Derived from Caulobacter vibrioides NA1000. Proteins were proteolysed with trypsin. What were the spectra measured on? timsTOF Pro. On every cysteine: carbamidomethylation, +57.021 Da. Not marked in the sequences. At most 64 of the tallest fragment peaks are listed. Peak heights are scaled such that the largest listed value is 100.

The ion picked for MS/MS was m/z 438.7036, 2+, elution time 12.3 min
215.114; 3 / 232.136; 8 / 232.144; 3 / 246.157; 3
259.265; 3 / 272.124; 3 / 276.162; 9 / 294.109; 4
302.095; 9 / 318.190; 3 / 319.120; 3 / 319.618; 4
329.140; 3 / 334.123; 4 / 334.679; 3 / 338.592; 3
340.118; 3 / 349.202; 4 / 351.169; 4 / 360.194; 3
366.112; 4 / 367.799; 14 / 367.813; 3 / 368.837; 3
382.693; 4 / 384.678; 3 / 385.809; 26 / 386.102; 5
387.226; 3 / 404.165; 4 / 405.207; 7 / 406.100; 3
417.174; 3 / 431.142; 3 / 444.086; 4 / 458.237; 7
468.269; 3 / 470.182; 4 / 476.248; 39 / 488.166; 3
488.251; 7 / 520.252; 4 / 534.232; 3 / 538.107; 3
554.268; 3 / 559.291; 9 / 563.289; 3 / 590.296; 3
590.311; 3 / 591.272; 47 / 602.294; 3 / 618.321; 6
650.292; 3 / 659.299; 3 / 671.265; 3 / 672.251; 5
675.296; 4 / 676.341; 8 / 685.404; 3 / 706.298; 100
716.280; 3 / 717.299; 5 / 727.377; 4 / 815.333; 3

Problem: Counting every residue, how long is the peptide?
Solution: 8 residues in total.

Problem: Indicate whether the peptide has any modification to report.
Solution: Negative.

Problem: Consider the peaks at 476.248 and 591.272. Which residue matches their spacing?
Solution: A gap of 115.024 fits aspartate (D), residue mass 115.027.

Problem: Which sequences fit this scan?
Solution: AVDDAETR (0.99)

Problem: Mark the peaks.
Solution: int DDA 302.095, y(3) 405.207, int DDAE 431.142, y(4)-18 458.237, y(4) 476.248, y(5) 591.272, y(6) 706.298

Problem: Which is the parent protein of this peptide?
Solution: Cytochrome c-type biogenesis protein ccmI (CCNA_02850, A0A0H3CBP2), residues 28 to 35.